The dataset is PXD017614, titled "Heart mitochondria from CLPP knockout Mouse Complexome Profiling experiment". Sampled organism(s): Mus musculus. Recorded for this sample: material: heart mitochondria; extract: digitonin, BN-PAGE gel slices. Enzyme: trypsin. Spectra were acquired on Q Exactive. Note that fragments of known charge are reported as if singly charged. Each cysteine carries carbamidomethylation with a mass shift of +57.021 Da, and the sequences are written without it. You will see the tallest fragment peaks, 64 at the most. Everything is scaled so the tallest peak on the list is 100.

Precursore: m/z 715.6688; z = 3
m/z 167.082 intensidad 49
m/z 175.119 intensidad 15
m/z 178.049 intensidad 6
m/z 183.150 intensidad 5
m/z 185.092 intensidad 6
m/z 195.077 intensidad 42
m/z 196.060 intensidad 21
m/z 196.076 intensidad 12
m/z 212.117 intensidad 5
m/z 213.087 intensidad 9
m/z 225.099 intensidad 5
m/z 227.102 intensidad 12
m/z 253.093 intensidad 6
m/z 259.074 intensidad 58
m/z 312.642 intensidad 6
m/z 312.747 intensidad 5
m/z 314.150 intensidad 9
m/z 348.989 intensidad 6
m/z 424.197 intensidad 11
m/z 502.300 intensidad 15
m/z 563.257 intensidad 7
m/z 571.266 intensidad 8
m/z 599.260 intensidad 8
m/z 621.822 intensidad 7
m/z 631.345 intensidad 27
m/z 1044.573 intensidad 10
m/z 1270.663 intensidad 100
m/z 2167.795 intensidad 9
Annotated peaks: 175.119 = y1 +R, 502.300 = y4 +EVV, 631.345 = y5 +E, 1044.573 = y9, 1270.663 = y11 +PE, 213.087 = b2-CH4SO, 259.074 = b2-H2O, 225.099 = internal DH-CO, 227.102 = internal PE, 253.093 = internal DH
Call: EM[Oxidation]FAQDHPEVNSLEEVVR (90%)
Formula: C91H141N25O33S
Mass error: +0.1 ppm
Explained intensity: 54%
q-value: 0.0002
Source protein: NADP-dependent malic enzyme, mitochondrial (Me3, Q8BMF3)
Protein's organism: Mus musculus
Observed mass: 2143.985 Da
Stretches of unproven order: E1-H7, P8-E9, V10-L13, E15-V17